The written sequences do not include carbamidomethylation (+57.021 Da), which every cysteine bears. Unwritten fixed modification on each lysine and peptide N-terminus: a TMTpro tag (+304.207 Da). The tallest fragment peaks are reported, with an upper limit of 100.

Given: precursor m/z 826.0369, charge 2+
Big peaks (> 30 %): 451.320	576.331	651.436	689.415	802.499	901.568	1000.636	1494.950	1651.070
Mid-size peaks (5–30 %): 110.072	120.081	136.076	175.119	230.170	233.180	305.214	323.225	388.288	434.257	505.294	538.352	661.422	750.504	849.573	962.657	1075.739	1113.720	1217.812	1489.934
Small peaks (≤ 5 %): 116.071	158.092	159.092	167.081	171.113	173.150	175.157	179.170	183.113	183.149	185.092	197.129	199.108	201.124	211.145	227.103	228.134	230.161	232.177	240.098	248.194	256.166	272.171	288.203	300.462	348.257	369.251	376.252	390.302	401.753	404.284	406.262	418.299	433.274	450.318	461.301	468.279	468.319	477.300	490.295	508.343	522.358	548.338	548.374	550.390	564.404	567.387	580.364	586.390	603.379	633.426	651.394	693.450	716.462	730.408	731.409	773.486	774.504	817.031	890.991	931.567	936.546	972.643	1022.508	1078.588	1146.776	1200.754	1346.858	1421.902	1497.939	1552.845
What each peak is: 451.32 y1 +K, 538.35 y2 +S, 651.44 y3 +L, 750.50 y4 +V, 849.57 y5 +V, 962.66 y6 +I, 1075.74 y7 +L, 1146.78 y8 +A, 1217.81 y9 +A, 434.26 b1 +E, 505.29 b2 +A, 576.33 b3 +A, 689.42 b4 +L, 802.50 b5 +I, 901.57 b6 +V, 1000.64 b7 +V, 1113.72 b8 +L, 1200.75 b9 +S, 633.43 y3-H2O, 406.26 a1, 477.30 a2, 548.34 a3, 661.42 a4, 774.50 a5, 972.64 a7, 817.03 precursor-H2O 2+, 1651.07 precursor, 183.11 int. LS-H2O, 201.12 int. LS, 256.17 int. AAL, 369.25 int. AALI, 305.21 intact tag
Proposed sequence: EAALIVVLSK
Posterior probability: 99%
Modifications: only the fixed ones
Formula: C64[13C]14H137N13[15N]4O20
Monoisotopic mass: 1650.0577 Da
Mass error: +0.9 ppm
Intensity explained: 69%
Backbone bonds with an ion: 9 of 9
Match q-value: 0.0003
Protein: Mitochondrial potassium channel ATP-binding subunit (ABCB8, A0A9F2RCT7)
Organism: Python bivittatus
Stretches of unproven order: none

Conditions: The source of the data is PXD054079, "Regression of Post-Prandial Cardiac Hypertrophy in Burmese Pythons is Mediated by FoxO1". The sample originates from Python bivittatus. Experimental condition: material: heart ventricle tissue; mixed: pooled feeding timepoints (TMT multiplex). The sample was digested using trypsin. MS instrument: Q Exactive HF-X. Where isotope peaks gave a fragment's charge, it was converted to its singly charged m/z.